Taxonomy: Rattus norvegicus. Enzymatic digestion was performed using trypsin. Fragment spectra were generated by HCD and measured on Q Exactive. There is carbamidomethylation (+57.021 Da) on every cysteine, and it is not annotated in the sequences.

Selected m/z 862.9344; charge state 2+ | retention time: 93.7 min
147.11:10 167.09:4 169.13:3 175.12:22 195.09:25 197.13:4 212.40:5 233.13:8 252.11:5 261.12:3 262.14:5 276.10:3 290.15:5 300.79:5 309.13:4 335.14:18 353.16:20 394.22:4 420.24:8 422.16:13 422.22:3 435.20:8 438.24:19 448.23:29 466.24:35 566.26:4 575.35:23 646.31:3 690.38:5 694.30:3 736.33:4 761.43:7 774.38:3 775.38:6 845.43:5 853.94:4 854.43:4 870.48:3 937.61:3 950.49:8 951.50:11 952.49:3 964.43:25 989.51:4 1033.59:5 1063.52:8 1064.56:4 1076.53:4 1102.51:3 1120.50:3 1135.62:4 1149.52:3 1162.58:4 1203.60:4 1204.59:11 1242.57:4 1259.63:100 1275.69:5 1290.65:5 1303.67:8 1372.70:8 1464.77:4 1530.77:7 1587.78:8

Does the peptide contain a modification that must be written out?
Yes. What should be reported: deamidation on Q14.

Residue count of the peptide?
A total of 16 residues.

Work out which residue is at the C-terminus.
Arginine, i.e. R.

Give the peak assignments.
y(11)	1259.63
b(5)	466.24
b(5)-H2O	448.23
b(2)	195.09
y(8)	964.43
y(1)	175.12
b(4)	353.16
a(5)	438.24
b(4)-H2O	335.14
y(15)	1587.78
y(12)	1372.70
y(9)	1063.52
y(14)	1530.77
b(8)	761.43
b(3)	252.11
y(2)	290.15
prec-NH3 2+	854.43
y(10)	1162.58
int(PV)	197.13
y(4)	566.26
prec-H2O 2+	853.94
a(2)	167.09
int(PV-CO)	169.13

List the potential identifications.
HGGTIPVVPTAEFQ(+0.98)DR, 95%

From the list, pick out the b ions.
b2, b3, b4, b5 and b8.